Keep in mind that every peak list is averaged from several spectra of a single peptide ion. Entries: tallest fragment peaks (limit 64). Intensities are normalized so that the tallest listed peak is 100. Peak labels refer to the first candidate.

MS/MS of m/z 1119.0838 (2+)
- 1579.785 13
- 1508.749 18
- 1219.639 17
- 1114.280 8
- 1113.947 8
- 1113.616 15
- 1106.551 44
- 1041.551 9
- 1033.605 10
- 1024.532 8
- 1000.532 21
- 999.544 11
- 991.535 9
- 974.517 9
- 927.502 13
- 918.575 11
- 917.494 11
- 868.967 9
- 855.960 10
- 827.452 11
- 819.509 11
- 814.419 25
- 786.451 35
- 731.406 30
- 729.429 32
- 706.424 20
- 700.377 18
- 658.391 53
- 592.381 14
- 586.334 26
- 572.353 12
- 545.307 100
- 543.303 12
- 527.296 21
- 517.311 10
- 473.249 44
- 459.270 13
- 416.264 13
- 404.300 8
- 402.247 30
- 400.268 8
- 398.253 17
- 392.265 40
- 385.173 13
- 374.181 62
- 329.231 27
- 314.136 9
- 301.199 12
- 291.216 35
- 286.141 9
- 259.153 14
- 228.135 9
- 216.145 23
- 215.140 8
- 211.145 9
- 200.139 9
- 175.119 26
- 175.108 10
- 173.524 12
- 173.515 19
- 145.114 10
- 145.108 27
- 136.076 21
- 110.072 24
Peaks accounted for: y1 +R 175.119 | y3 +QV 402.247 | y6 +TLD 731.406 | y9 +PYD 1106.551 | y10 +L 1219.639 | y13 +GMT 1508.749 | y14 +A 1579.785 | b1 +[iTRAQ4plex]-A 216.145 | b2 +L 329.231 | b3 +S 416.264 | b4 +E 545.307 | b5 +I 658.391 | b6 +A 729.429 | b7 +G 786.451 | b8 +M 917.494 | b3-H2O 398.253 | b4-H2O 527.296 | b9-H2O 1000.532 | b10-H2O 1113.616 | a4 517.311 | internal QV-CO 200.139 | internal LP 211.145 | internal TL 215.140 | internal QV 228.135 | imm Y 136.076 | cleaved tag 145.108
Plausible peptides:
1. [iTRAQ4plex]-ALSEIAGMTLPYDTLDQVR, probability 0.99
Mods: an iTRAQ 4-plex tag on the N-terminus
Calculated monoisotopic mass: 2236.1531 Da
Explained intensity: 51%
Bonds covered: 13 of 18
Order not shown by the fragments: P11-D13, T14-D16, Q17-V18

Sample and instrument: Organism(s): Plasmodium falciparum. Fragmentation used: HCD.